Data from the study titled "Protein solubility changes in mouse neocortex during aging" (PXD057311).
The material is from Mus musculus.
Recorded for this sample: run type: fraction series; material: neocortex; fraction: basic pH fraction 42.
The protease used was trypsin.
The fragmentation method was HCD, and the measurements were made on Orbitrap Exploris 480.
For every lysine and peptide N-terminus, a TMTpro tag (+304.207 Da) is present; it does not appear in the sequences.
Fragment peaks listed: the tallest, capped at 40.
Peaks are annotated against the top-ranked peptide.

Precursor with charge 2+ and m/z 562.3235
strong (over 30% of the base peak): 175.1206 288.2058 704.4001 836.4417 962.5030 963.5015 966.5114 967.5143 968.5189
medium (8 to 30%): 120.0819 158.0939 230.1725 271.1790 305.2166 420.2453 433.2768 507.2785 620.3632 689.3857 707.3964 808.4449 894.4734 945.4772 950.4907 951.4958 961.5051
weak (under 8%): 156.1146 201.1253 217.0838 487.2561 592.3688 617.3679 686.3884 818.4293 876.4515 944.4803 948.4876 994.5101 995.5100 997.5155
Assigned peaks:
y1	175.1206
y2	288.2058
y5	617.3679
y6	704.4001
b1	420.2453
b2	507.2785
b3	620.3632
b4	707.3964
b5	836.4417
y1-NH3	158.0939
y2-NH3	271.1790
y4-NH3	487.2561
y6-H2O	686.3884
b4-H2O	689.3857
b5-H2O	818.4293
a3	592.3688
a5	808.4449
internal-SL	201.1253
internal-SE	217.0838
intact tag	305.2166
ID: DSLSELR
Match probability: 0.99
Next best: none in contention
Mods: only the fixed ones | Elemental formula: C41[13C]7H83N11[15N]2O17 | Monoisotopic mass: 1122.6205 Da | Cleavages seen: 6 of 6 | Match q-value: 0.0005 | Measured neutral mass: 1122.632 Da